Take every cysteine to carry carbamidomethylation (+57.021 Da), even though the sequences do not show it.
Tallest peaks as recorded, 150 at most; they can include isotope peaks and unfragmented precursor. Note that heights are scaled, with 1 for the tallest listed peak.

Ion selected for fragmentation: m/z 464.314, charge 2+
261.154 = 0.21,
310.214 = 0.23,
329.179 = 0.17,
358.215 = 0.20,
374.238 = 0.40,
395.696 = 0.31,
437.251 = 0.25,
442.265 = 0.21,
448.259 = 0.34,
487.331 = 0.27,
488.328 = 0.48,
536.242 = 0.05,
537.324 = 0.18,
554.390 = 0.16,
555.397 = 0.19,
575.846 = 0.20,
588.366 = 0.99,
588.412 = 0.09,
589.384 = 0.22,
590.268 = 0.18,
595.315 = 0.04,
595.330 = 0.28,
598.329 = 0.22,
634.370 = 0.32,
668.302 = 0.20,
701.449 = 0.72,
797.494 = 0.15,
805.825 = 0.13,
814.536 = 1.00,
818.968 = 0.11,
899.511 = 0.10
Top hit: ILLTIINK
How sure: 99%
Modifications: none; Formula: C44H82N10O11; Calculated monoisotopic mass: 926.6165 Da; Share of listed intensity explained: 48%; Cleavages seen: 6 of 7; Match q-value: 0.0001; Protein match: Holliday junction branch migration complex subunit RuvB (ruvB, A5FJE5); Residues: 268-275; Order not shown by the fragments: N7-K8
Marked peaks:
- y2, 261.154
- y3, 374.238
- internal-TIIN, 442.265
- y4, 487.331
- b5, 554.390
- y5, 588.366
- y6, 701.449
- y7-NH3, 797.494
- y7, 814.536

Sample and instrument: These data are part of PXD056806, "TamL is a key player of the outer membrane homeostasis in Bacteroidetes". The sample was sourced from Flavobacterium johnsoniae. Sample conditions: medium: CYE medium. Protease: trypsin. The data come from timsTOF Pro.